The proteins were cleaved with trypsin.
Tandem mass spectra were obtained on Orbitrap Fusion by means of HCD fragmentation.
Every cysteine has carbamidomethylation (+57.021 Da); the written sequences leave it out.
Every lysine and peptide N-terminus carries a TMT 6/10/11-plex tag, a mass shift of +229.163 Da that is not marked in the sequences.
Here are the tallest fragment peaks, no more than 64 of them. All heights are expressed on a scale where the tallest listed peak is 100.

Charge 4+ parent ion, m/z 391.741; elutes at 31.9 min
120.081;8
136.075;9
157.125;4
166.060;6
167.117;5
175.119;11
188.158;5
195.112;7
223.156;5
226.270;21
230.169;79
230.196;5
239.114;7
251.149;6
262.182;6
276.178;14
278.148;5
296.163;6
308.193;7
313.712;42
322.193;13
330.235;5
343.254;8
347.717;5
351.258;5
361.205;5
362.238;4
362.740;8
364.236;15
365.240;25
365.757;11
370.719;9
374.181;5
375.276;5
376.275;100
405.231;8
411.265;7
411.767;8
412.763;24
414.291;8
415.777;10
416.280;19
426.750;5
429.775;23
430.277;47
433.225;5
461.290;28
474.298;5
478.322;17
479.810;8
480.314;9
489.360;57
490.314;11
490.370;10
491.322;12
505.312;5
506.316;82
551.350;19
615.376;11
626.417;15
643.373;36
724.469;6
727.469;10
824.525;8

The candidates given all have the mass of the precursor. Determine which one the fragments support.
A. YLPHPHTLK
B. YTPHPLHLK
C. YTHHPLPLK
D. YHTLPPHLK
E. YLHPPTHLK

(E)
Count the b and y ions that match: 8 for A, 4 for B, 3 for C, 5 for D and 13 for E.

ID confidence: 0.99
Peak assignments: 376.275 -> y1; 506.316 -> b2; 230.169 -> cleaved tag; 489.360 -> y2; 313.712 -> y3^2; 643.373 -> b3; 461.290 -> y6^2; 365.240 -> a1; 412.763 -> y5^2; 478.322 -> a2; 364.236 -> y4^2; 626.417 -> y3; 322.193 -> b3^2; 615.376 -> a3; 727.469 -> y4; 136.075 -> imm. Y; 370.719 -> b4^2; 824.525 -> y5; 195.112 -> int PP; 239.114 -> int TH; 296.163 -> int PPT; 251.149 -> int LH; 223.156 -> int LH-CO; 167.117 -> int PP-CO; 278.148 -> int PPT-H2O